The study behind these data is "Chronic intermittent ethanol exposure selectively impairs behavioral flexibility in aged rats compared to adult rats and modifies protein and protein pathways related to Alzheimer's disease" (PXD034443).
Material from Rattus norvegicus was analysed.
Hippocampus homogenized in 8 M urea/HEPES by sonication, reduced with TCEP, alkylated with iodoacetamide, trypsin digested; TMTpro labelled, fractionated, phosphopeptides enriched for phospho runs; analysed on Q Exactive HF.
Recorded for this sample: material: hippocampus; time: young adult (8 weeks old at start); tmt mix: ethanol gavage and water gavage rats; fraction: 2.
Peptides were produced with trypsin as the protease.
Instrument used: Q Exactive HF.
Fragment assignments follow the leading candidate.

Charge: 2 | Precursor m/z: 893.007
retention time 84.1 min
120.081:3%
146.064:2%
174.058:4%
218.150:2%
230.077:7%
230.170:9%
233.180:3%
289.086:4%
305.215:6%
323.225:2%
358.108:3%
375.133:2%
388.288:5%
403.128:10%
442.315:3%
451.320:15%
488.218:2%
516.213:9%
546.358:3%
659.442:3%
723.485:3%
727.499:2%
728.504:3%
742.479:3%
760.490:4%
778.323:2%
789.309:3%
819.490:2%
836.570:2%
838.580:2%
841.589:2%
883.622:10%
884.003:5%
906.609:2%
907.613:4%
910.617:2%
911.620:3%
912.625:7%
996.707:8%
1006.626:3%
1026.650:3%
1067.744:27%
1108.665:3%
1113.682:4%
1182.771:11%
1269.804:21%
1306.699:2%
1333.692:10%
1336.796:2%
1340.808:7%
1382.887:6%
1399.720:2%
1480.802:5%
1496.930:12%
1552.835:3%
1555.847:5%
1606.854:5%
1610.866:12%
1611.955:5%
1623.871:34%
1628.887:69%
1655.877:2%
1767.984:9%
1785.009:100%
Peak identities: 1785.009 precursor, 1067.744 y4, 1269.804 y6, 451.320 y1, 1496.930 y8, 1182.771 y5, 883.622 y2, 403.128 b3, 516.213 b4, 996.707 y3, 305.215 tag ion, 1382.887 y7, 884.003 precursor-H2O++, 1611.955 y9, 174.058 b1, 289.086 b2, 789.309 b7, 375.133 a3, 146.064 a1, 488.218 a4
Sequence: [Acetyl]-MDNLSDALK[TMTpro]K[TMTpro] - 0.99
Chemical formula: C65[13C]14H135N15[15N]4O24S | Explained intensity: 50% | Precursor neutral mass: 1783.999 Da | Residues whose order the peaks leave open: none